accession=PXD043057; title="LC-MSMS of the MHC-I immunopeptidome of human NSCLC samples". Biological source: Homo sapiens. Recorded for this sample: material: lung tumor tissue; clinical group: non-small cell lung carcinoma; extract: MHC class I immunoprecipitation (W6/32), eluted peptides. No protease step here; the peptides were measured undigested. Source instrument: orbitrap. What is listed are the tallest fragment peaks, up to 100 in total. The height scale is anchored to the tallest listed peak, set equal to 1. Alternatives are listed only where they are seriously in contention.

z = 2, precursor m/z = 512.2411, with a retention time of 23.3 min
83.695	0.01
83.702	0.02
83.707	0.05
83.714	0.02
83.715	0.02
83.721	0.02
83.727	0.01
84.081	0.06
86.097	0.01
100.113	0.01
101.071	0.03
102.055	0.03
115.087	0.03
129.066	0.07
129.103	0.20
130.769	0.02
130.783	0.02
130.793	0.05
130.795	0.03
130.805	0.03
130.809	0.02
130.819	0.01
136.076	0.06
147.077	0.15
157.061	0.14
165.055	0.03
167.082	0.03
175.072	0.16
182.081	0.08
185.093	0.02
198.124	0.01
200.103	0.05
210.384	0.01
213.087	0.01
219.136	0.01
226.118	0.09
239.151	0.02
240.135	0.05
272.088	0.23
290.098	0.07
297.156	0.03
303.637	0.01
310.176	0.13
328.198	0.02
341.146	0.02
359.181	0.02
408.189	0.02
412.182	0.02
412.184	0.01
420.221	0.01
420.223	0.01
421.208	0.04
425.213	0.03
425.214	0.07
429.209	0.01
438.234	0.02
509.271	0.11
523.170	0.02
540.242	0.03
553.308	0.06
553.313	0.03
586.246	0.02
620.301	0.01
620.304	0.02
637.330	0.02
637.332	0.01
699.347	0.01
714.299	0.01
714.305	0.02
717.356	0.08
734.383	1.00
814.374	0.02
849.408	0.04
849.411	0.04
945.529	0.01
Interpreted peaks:
| m/z | ion |
|---|---|
| 84.08 | immonium K-NH3 |
| 101.07 | immonium Q |
| 136.08 | immonium Y |
| 147.08 | a2 |
| 157.06 | b2-H2O |
| 175.07 | b2 |
| 182.08 | y1 |
| 185.09 | int. DP-CO |
| 198.12 | int. PQ-CO |
| 200.10 | int. QA |
| 213.09 | int. DP |
| 226.12 | int. PQ |
| 272.09 | b3-H2O |
| 290.10 | b3 |
| 297.16 | int. PQA |
| 310.18 | y2 |
| 328.20 | int. AQK |
| 341.15 | int. DPQ |
| 359.18 | y6-NH3++ |
| 412.18 | int. DPQA |
| 420.22 | y3-H2O |
| 421.21 | y3-NH3 |
| 425.21 | y7++ |
| 425.21 | int. PQAQ |
| 438.23 | y3 |
| 509.27 | y4 |
| 553.31 | int. PQAQK |
| 586.25 | b6 |
| 620.30 | y5-NH3 |
| 637.33 | y5 |
| 714.31 | b7 |
| 717.36 | y6-NH3 |
| 734.38 | y6 |
| 849.41 | y7 |
Ranking:
1. SSDPQAQKY (confidence 99%)
Calculated monoisotopic mass: 1022.4669 Da | Error: +0.7 ppm | Matched intensity: 72% | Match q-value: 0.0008 | Observed mass: 1022.468 Da